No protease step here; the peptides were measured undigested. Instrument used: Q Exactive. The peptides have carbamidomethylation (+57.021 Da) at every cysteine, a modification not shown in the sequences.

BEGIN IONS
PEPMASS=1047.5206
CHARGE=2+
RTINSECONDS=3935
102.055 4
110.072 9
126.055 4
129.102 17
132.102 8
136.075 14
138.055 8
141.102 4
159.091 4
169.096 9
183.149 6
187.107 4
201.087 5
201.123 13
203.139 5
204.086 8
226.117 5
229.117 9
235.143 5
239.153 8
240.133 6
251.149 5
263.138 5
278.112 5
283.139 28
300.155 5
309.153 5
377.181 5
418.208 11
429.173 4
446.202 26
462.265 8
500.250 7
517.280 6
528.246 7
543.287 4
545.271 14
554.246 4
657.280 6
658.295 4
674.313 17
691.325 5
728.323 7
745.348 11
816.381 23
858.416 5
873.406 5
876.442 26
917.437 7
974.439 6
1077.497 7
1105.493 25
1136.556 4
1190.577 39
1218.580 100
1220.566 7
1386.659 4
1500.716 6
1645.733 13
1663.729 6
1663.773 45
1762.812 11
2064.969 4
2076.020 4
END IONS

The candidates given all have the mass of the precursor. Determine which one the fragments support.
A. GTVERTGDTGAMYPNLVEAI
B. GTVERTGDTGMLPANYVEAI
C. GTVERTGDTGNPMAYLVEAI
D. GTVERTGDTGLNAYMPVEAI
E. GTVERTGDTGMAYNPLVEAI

Final answer: B, GTVERTGDTGMLPANYVEAI. The b and y ions that match come to 8 for A, 13 for B, 8 for C, 8 for D and 9 for E.

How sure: 0.90
Assigned peaks:
ion	m/z
imm(E)	102.055
y1	132.102
imm(Y)	136.075
int(PA-CO)	141.102
int(PA)	169.096
int(EA)	201.087
int(TV)	201.123
y2	203.139
int(VE)	229.117
int(YV-CO)	235.143
b3-H2O	240.133
int(YV)	263.138
int(NY)	278.112
int(PAN)	283.139
int(VEA)	300.155
int(NYV)	377.181
int(PANY)	446.202
b5	543.287
int(PANYV)	545.271
int(PANYVE)	674.313
y6-NH3	691.325
b8	816.381
b17-NH3++	873.406
y8	876.442
b9	917.437
b10	974.439
a11	1077.497
b11	1105.493
a12	1190.577
b12	1218.580
b14	1386.659
b15	1500.716
b16-H2O	1645.733
b16	1663.773
b17	1762.812